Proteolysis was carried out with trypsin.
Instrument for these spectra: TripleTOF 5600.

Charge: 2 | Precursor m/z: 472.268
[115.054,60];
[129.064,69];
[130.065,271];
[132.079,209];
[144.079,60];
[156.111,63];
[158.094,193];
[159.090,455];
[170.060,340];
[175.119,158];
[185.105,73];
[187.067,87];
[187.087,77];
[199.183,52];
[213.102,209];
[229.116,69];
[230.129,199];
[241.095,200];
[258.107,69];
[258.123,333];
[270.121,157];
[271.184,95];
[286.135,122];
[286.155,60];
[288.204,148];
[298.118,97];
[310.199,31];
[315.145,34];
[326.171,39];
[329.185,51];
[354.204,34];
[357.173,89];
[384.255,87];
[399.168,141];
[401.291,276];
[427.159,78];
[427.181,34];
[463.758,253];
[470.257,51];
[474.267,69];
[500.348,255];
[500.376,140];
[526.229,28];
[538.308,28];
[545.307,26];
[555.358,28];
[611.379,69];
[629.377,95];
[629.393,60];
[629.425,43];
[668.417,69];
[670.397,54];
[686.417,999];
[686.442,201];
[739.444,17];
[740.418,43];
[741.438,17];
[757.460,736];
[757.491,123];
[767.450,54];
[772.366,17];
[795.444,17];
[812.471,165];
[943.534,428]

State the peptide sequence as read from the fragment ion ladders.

The precursor appears at m/z 472.268 with charge 2+; its neutral mass is 942.521 Da.

In the y series, reading runs from the C-terminus and begins at water plus a proton (19.018):
y1 175.119: +156.101 = R
y2 288.204: +113.085 = L/I
y3 401.291: +113.087 = L/I
y4 500.348: +99.057 = V
y5 629.393: +129.045 = E
y6 686.417: +57.024 = G
y7 757.460: +71.043 = A
How far from the last y ion to MH+? 186.07 = W

Start at 1.007 (a proton) and follow the b series from the N-terminus:
b2 258.123: +257.116 = a gap that may be A + W, or E + Q (this step gives no order)
b3 315.145: +57.022 = G

The assignment is WAGEVLLR, and calculation gives its mass as 942.529 Da. The mass differences alone cannot distinguish L from I.

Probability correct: 0.90
Ions assigned:
  158.094 y1-17
  159.090 immonium W
  175.119 y1
  229.116 internal-EV
  230.129 a2
  258.107 internal-AGE
  258.123 b2
  288.204 y2
  315.145 b3
  384.255 y3-17
  401.291 y3
  463.758 precursor-17^2
  500.348 y4
  611.379 y5-18
  629.393 y5
  668.417 y6-18
  686.417 y6
  739.444 y7-18
  740.418 y7-17
  757.460 y7
  943.534 precursor